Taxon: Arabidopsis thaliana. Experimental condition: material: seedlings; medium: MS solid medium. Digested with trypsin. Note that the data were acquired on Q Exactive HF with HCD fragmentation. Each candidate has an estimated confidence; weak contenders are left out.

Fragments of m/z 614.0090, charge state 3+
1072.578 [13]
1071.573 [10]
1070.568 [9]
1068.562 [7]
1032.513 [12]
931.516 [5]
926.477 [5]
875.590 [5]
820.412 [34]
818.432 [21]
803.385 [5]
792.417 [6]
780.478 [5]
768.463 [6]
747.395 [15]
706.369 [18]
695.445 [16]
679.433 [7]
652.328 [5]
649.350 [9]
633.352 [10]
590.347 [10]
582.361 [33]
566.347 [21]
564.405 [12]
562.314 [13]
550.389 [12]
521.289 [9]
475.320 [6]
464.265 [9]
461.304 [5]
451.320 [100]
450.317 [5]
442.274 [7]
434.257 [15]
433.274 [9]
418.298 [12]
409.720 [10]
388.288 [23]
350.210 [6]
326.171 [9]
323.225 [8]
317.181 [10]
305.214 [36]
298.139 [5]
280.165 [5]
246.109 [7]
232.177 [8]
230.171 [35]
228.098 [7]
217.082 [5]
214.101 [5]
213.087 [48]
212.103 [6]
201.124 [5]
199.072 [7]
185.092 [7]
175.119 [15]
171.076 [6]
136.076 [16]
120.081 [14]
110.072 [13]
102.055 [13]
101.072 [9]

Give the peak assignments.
{"451.320": "y1 +K[TMTpro]", "582.361": "y2 +M", "695.445": "y3 +L", "434.257": "b1 +[TMTpro]-E", "521.289": "b2 +S", "649.350": "b3 +Q", "706.369": "b4 +G", "820.412": "b5 +N", "803.385": "b5-NH3", "792.417": "a5", "326.171": "int(PDI)", "101.072": "Imm-Q", "102.055": "Imm-E", "305.214": "tag ion"}

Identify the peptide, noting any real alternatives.
  [TMTpro]-ESQGNPDILMK[TMTpro]	99%